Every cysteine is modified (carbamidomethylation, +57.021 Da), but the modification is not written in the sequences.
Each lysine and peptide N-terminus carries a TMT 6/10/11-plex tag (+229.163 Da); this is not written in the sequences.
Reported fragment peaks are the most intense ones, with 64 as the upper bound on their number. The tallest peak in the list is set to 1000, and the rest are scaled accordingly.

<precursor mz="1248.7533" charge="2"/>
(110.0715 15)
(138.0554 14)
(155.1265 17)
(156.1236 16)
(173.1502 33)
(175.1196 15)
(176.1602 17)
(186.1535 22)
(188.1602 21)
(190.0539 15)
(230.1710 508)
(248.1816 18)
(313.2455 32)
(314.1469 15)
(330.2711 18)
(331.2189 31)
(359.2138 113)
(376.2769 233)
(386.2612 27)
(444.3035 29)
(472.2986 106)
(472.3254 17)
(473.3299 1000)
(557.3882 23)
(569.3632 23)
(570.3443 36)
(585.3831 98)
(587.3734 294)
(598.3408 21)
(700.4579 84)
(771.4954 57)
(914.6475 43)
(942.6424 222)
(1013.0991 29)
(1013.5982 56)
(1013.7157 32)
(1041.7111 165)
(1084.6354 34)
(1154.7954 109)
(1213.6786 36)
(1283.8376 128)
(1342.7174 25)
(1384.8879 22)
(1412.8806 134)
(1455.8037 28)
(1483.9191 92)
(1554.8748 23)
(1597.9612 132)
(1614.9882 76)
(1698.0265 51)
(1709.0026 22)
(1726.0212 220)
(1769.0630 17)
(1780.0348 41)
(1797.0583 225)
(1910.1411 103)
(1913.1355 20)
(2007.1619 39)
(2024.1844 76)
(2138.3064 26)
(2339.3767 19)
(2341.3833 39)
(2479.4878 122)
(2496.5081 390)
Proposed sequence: ELIKVLEEANQAINPK
Reliability: firm, 99%
Modified residues: only the fixed ones
Formula: C104[13C]12H197N24[15N]3O32
Calculated monoisotopic mass: 2495.4932 Da
Precursor mass error: -0.4 ppm
Intensity explained: 90%
Bonds covered: 15 of 15
From protein: Probable ATP-dependent RNA helicase DDX17 (DDX17, Q92841)
Protein positions: 532-547
Residues whose order the peaks leave open: none
Peaks accounted for:
ion	m/z
y(2)	473.33
whole tag	230.17
parent	2496.51
y(3)	587.37
y(1)	376.28
b(12)	1797.06
b(4)	942.64
b(11)	1726.02
b(5)	1041.71
b(8)	1412.88
b(10)	1597.96
b(7)	1283.84
b(1)	359.21
b(6)	1154.80
b(2)	472.30
b(13)	1910.14
b(3)	585.38
b(9)	1483.92
y(4)	700.46
b(14)	2024.18
y(5)	771.50
y(7)	1013.60
a(11)	1698.03
a(4)	914.65
b(12)-NH3	1780.03
b(14)-NH3	2007.16
y(9)	1213.68
y(3)-NH3	570.34
y(8)	1084.64
a(5)	1013.72
a(1)	331.22
a(2)	444.30
y(11)	1455.80
y(15)	2138.31
y(10)	1342.72
y(3)-H2O	569.36
a(3)	557.39
y(12)	1554.87
b(11)-NH3	1709.00
a(8)	1384.89
y(9)-H2O++	598.34
a(12)	1769.06
int ANQ	314.15

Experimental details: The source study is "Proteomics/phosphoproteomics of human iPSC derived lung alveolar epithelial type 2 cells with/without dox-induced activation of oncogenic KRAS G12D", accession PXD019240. The biological material was derived from Homo sapiens. Sample details: strain: iPSC line with NKX2-1 GFP and SFTPC tdTomato reporters; material: iPSC-derived alveolar epithelial type 2 cells; genotype: doxycycline-inducible KRAS G12D in AAVS1; extract: whole proteome; tmt mix: doxycycline vs vehicle. The sample was digested using trypsin. Spectra were acquired on Q Exactive HF-X. Processing: isotope clusters collapsed and converted to charge 1; other peaks left as measured.